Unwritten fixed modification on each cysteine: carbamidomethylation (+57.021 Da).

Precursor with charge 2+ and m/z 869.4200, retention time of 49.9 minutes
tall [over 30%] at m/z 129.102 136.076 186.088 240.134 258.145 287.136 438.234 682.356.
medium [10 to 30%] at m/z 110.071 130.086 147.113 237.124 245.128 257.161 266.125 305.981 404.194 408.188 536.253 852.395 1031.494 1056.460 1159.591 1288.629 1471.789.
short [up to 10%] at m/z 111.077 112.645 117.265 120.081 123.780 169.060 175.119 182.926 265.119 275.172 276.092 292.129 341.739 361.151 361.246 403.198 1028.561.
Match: ANTYEKYWPFYQK - 99%
Modified residues: none | Elemental formula: C85H112N18O22 | Bonds covered: 9 of 12 | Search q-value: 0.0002 | Stretches of unproven order: A1-N2, Y7-W8, P9-F10
Assigned peaks: 120.081 immonium F, 129.102 y1-H2O, 130.086 y1-NH3, 136.076 immonium Y, 147.113 y1, 169.060 b2-NH3, 186.088 b2, 237.124 int(TY-CO), 245.128 int(PF), 257.161 y2-H2O, 258.145 y2-NH3, 265.119 int(TY), 275.172 y2, 287.136 b3, 292.129 int(YQ), 408.188 int(PFY), 438.234 y3, 536.253 int(PFYQ), 682.356 y5, 852.395 b7-H2O, 1031.494 y7, 1056.460 b8, 1159.591 y8, 1288.629 y9

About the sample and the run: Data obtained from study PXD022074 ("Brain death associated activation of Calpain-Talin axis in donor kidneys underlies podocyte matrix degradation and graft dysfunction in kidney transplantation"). The biological source of the sample is Homo sapiens. Conditions of this sample: run type: fraction series; material: kidney cortex biopsy, pooled; fraction: gel slice 15. Protein digestion was performed with trypsin. Instrument: Q Exactive HF.